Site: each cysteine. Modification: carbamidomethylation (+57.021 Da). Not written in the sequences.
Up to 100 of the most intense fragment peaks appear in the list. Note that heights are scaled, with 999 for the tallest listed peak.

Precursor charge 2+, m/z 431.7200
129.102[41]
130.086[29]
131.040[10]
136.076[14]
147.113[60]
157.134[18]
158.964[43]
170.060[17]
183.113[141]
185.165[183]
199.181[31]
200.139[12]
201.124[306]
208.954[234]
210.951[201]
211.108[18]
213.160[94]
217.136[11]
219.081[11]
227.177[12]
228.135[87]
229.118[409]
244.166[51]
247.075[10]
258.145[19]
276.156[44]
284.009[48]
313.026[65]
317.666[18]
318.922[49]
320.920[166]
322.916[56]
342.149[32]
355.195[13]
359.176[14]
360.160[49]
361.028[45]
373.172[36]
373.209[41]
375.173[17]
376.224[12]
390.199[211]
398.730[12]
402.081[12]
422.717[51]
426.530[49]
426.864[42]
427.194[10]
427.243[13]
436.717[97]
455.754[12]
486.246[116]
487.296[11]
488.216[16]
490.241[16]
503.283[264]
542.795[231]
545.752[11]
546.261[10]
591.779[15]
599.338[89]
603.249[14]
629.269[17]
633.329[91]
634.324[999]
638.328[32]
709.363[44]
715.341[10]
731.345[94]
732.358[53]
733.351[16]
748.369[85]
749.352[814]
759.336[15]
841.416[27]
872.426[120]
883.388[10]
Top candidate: LN(deam)MLNEK
How sure: 99%
Modifications: deamidation on N2; Measured neutral mass: 861.425 Da; Residues whose order the peaks leave open: none
Fragment ions: 147.113 y(1), 276.156 y(2), 390.199 y(3), 503.283 y(4), 634.324 y(5), 317.666 y(5)²⁺, 749.352 y(6), 229.118 b(2), 360.160 b(3), 129.102 y(1)-H2O, 130.086 y(1)-NH3, 258.145 y(2)-H2O, 373.172 y(3)-NH3, 731.345 y(6)-H2O, 211.108 b(2)-H2O, 342.149 b(3)-H2O, 201.124 a(2), 422.717 prec-H2O²⁺, 200.139 internal-LN-CO, 219.081 internal-N(deam)M-CO, 228.135 internal-LN, 247.075 internal-N(deam)M, 359.176 internal-MLN, 488.216 internal-MLNE

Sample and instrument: Sample: Homo sapiens. Proteins were proteolysed with trypsin. Peptides were fragmented with HCD.